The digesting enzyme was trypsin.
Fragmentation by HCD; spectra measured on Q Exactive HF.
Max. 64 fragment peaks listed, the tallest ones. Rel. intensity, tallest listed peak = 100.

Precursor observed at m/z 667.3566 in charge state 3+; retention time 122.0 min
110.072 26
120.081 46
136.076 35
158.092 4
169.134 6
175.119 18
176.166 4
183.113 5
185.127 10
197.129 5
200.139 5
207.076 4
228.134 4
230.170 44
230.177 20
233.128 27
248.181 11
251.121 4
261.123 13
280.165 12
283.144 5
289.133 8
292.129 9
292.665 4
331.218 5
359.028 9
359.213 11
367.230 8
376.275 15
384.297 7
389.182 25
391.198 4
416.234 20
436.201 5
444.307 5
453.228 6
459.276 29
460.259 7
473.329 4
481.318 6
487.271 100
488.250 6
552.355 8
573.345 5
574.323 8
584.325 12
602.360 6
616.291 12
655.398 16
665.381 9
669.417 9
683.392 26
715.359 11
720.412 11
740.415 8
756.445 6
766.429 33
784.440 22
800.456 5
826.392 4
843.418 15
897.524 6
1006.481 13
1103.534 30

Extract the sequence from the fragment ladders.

The 3+ precursor at m/z 667.3566 corresponds to a neutral mass of 1999.048 Da.

y series, C-terminal end first, starting from the mass of water plus a proton (19.018):
y1 175.119: +156.101 = R
y3 453.228: +278.109 = a gap consistent with D + Y, or F + M
y4 616.291: +163.063 = Y
y5 715.359: +99.068 = V
y6 843.418: +128.059 = Q
y7 1006.481: +163.063 = Y
y8 1103.534: +97.053 = P
Whole peptide (MH+) minus the last y ion: 896.52 = a gap, left open

The b-ion series, read from the N-terminus, with a start of 1.007 (one proton):
b1 359.213: +358.206 = E with the terminal +229.16
b2 416.234: +57.021 = G
b3 487.271: +71.037 = A
b4 584.325: +97.054 = P
b5 683.392: +99.067 = V
b6 784.440: +101.048 = T
b7 897.524: +113.084 = L/I

That gives (+229.16)-EGAPVTLPYQVY[278.109 Da]R; these steps do not settle the rest. Any L could be I.

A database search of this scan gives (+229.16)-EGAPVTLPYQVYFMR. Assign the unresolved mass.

278.109: FM, 278.109 by calculation
Whole peptide: calculated 1999.044 Da, measured 1999.048.

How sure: 0.99
Explained peaks: immonium F (120.081) | immonium Y (136.076) | y1-NH3 (158.092) | int. PV-CO (169.134) | y1 (175.119) | int. PV (197.129) | int. QV-CO (200.139) | int. QV (228.134) | whole tag (230.170) | int. PY-CO (233.128) | int. PY (261.123) | y2-NH3 (289.133) | int. YQ (292.129) | a1 (331.218) | b1 (359.213) | int. PYQ (389.182) | int. YQV (391.198) | b2 (416.234) | y3-NH3 (436.201) | y3 (453.228) | a3 (459.276) | b3 (487.271) | int. PYQV (488.250) | b4 (584.325) | y4 (616.291) | a5 (655.398) | b5-H2O (665.381) | b5 (683.392) | y5 (715.359) | a6 (756.445) | b6-H2O (766.429) | b6 (784.440) | y6-NH3 (826.392) | y6 (843.418) | b7 (897.524) | y7 (1006.481) | y8 (1103.534)